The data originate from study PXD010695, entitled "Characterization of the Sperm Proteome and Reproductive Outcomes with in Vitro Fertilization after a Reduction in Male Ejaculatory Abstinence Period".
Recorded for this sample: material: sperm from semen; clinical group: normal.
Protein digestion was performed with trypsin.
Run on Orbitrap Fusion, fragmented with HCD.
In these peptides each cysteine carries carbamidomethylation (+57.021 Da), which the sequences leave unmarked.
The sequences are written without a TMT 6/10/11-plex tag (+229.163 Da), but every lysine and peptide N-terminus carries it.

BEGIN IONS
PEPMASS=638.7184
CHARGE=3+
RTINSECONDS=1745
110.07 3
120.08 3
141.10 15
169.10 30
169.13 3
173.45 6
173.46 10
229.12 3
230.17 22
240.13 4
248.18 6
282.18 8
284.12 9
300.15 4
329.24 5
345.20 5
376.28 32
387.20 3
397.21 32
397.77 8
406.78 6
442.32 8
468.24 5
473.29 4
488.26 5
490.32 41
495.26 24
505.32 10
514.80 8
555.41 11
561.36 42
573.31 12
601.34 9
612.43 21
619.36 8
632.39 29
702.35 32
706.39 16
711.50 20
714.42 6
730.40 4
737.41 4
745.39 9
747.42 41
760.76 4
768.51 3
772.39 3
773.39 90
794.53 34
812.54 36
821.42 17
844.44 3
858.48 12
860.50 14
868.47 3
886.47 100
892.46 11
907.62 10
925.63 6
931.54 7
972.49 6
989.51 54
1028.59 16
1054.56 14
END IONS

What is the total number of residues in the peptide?
Residue count: 14.

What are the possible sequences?
VILGVTIPADSNEK (99%)

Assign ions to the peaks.
- 230.17: tag ion
- 282.18: IPA internal
- 284.12: PAD internal
- 329.24: b1
- 376.28: y1
- 397.21: IPAD internal
- 442.32: b2
- 495.26: y7++
- 505.32: y2
- 555.41: b3
- 612.43: b4
- 619.36: y3
- 706.39: y4
- 711.50: b5
- 794.53: b6-H2O
- 812.54: b6
- 821.42: y5
- 892.46: y6
- 907.62: b7-H2O
- 925.63: b7
- 972.49: y7-NH3
- 989.51: y7
Apparently also in the isolation window: DLDEALPALDAANK/3 at m/z 638.69, with y2 490.32, y3 561.36, b3 573.31, y4 632.39, b4 702.35, y5 747.42, b5 773.39, y6 860.50, b6 886.47, y7 931.54, y8 1028.59, b8 1054.56